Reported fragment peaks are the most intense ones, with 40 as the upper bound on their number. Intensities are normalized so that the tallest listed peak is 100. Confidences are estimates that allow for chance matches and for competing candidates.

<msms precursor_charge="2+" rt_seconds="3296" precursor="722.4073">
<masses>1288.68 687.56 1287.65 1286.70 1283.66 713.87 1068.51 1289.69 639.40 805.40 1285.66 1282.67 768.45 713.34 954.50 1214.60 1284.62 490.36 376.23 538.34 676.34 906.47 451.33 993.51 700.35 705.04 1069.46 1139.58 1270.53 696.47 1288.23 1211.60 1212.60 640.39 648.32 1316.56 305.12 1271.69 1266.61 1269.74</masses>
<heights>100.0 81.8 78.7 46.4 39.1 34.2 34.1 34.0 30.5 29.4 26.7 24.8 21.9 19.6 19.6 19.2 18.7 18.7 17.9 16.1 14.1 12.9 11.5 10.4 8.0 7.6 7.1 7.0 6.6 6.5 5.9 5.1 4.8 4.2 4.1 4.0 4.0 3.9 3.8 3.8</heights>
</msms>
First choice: (tmtpro)-ANWETSK(tmtpro)
Est. probability: 99%
Also possible: -
Chemical formula: C52[13C]14H104N12[15N]4O19 | Monoisotopic mass: 1442.8015 Da | Precursor mass error: -1.0 ppm | Share of listed intensity explained: 34% | Cleavages seen: 6 of 6 | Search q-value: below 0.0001 | Precursor neutral mass: 1442.800 Da
Fragment ions: y1 (451.33), y2 (538.34), y3 (639.40), y4 (768.45), y5 (954.50), y6 (1068.51), b1 (376.23), b2 (490.36), b3 (676.34), b4 (805.40), b5 (906.47), b6 (993.51), a3 (648.32), precursor-H2O++ (713.87), y3 isotope (640.39), y6 isotope (1069.46)

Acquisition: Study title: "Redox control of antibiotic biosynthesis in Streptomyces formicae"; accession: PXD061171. The sample was sourced from Streptomyces formicae. The sample: material: whole-cell biomass; medium: SFM agar; time: 5 days growth. Proteins were cut into peptides with trypsin. Data were collected with CID fragmentation on Orbitrap Eclipse. MS2 resolution: low (0.5 m/z tolerance).